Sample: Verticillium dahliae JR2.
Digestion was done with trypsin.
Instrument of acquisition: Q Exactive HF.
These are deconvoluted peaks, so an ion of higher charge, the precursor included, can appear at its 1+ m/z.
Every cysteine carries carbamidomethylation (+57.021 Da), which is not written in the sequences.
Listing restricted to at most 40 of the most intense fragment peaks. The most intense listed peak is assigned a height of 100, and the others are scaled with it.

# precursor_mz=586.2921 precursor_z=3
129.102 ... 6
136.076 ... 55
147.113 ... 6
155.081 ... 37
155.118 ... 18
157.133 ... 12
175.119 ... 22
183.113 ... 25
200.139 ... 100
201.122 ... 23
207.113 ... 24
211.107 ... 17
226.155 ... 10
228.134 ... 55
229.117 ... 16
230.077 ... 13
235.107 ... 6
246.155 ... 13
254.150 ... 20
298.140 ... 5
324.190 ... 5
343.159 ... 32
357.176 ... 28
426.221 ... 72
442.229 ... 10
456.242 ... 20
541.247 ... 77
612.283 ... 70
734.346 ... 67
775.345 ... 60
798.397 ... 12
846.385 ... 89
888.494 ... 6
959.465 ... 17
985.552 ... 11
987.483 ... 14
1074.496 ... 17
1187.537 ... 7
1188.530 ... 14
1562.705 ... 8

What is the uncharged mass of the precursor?
Take the m/z, subtract 1.00728, multiply what remains by 3, and you get 1755.854 Da.

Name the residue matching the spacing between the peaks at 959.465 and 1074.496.
A residue mass of 115.027, that of aspartate (D), matches the observed gap of 115.031.

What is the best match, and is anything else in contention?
{"NLEVLNDIAYAN(+0.98)GGHR": "99%"}

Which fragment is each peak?
136.076 (imm. Y); 175.119 (y1); 200.139 (a2); 201.122 (EV-28 internal); 207.113 (AY-28 internal); 211.107 (b2-17); 228.134 (b2); 229.117 (EV internal); 230.077 (ND internal); 235.107 (AY internal); 343.159 (LND internal); 357.176 (b3); 426.221 (y4); 442.229 (VLND internal); 456.242 (b4); 541.247 (y5); 612.283 (y6); 775.345 (y7); 798.397 (b7); 846.385 (y8); 959.465 (y9); 1074.496 (y10); 1188.530 (y11)